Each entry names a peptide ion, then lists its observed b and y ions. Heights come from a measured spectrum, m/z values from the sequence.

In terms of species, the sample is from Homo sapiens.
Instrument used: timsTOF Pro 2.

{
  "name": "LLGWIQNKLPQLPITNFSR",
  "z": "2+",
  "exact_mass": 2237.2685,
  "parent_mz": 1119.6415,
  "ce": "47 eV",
  "mz": [834.4468,624.3100,953.5567,470.2762,1172.6422,409.2194,1404.8362,1285.7263,583.3602],
  "abundance": [1.000,0.864,0.813,0.780,0.627,0.525,0.508,0.441,0.339],
  "label": ["y7","y5","b8","b4","y10","y3","b12","y11","b5"]
}

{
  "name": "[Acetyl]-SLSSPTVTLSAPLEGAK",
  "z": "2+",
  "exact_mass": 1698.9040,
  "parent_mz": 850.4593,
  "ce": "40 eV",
  "mz": [714.3668,417.1980,218.1499,1425.7472,772.4199,1015.5306,685.3879,1482.7687],
  "abundance": [1.000,0.895,0.513,0.513,0.487,0.487,0.329,0.132],
  "label": ["b7","b4","y2","b14","y8","b10","y7","b15"]
}

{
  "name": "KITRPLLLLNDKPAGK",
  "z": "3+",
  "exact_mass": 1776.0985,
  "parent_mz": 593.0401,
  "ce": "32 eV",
  "mz": [524.8657,729.3890,842.4730,751.9745,355.2396,372.2242,768.4670,500.3191,639.4006,955.5571,468.3237,935.6401,709.4719,615.3461,421.7402,822.5560,1278.7780],
  "abundance": [1.000,0.735,0.723,0.687,0.650,0.590,0.578,0.554,0.554,0.494,0.482,0.458,0.446,0.337,0.289,0.265,0.157],
  "label": ["b9^2","y7","y8","b13^2","b6^2","y4","y14^2","y5","b11^2","y9","b8^2","b8","b6","y6","y8^2","b7","y12"]
}

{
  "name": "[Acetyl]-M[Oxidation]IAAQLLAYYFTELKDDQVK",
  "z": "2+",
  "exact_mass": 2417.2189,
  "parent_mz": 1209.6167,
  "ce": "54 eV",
  "mz": [1033.5387,445.2115,303.1373,573.2701,374.1744,686.3542,604.2937,799.4382,1222.6313,1075.5630,1385.6947,1548.7581,489.2668,974.5153,1619.7952,870.4753],
  "abundance": [1.000,0.850,0.833,0.783,0.717,0.700,0.683,0.683,0.567,0.417,0.400,0.350,0.200,0.200,0.183,0.167],
  "label": ["b9","b4","b2","b5","b3","b6","y5","b7","y10","y9","y11","y12","y4","y8","y13","b8"]
}

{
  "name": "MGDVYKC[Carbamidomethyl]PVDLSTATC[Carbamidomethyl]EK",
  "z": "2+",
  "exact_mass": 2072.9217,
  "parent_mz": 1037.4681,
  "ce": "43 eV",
  "mz": [1165.5016,566.2279,796.3505,854.3535,1380.6134,537.2337,909.4346,608.2708,951.4063,1671.7717,1508.7084,1220.5828],
  "abundance": [1.000,0.863,0.685,0.616,0.616,0.493,0.438,0.205,0.205,0.164,0.151,0.137],
  "label": ["b10","b5","y7","b7","y12","y4","y8","y5","b8","y14","y13","y11"]
}

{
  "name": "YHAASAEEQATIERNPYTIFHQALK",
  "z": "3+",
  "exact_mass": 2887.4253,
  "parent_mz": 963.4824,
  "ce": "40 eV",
  "mz": [1294.6588,301.1295,459.2926,609.3375,530.2358,1331.7107,601.2729,1217.6677,372.1666,331.2340,1223.6217,443.2037,1180.1057,1144.5872,1016.9716,596.3515,743.4199,301.1401,1215.5773,744.4095,957.5516,966.4478,1259.1403],
  "abundance": [1.000,0.784,0.667,0.637,0.549,0.471,0.431,0.382,0.373,0.353,0.323,0.304,0.304,0.274,0.265,0.255,0.196,0.127,0.127,0.108,0.108,0.098,0.098],
  "label": ["y23^2","b2","y4","y10^2","b5","y11","b6","y10","b3","y3","y21^2","b4","y20^2","y19^2","b18^2","y5","y6","b6^2","b21^2","y12^2","y8","b17^2","y22^2"]
}

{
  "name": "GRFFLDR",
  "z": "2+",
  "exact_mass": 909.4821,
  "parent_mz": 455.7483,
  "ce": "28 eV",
  "mz": [697.3668,550.2984,403.2299,508.2667,290.1459,736.3777,621.3508,361.1983],
  "abundance": [1.000,0.951,0.601,0.502,0.480,0.332,0.296,0.188],
  "label": ["y5","y4","y3","b4","y2","b6","b5","b3"]
}

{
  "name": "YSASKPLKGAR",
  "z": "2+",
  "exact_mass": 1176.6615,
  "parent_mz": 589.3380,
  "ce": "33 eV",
  "mz": [641.4093,303.1775,431.2725,769.5043,251.1026,927.5734,1014.6055,856.5363],
  "abundance": [1.000,0.333,0.327,0.327,0.241,0.148,0.142,0.074],
  "label": ["y6","y3","y4","y7","b2","y9","y10","y8"]
}

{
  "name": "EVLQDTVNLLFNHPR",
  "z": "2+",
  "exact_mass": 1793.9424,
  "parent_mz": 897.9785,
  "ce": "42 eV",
  "mz": [409.2306,670.3420,523.2736,1010.5530,342.2024,1109.6215,229.1183,783.4260,686.3356,470.2609,1210.6691,272.1717,1325.6960,1125.6150,1523.7853,1012.5309,1453.7546,585.2878,1386.7263,785.4040,896.5101],
  "abundance": [1.000,0.748,0.697,0.667,0.636,0.636,0.616,0.535,0.505,0.495,0.455,0.434,0.323,0.273,0.273,0.232,0.232,0.202,0.131,0.101,0.101],
  "label": ["y3","y5","y4","y8","b3","y9","b2","y6","b6","b4","y10","y2","y11","b10","b13","b9","y12","b5","b12","b7","y7"]
}

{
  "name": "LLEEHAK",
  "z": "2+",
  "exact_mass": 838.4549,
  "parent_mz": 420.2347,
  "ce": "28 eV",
  "mz": [613.2940,726.3781,484.2514,355.2088,356.2180,218.1499,227.1754,622.3195,485.2606],
  "abundance": [1.000,0.640,0.621,0.246,0.205,0.182,0.155,0.091,0.042],
  "label": ["y5","y6","y4","y3","b3","y2","b2","b5","b4"]
}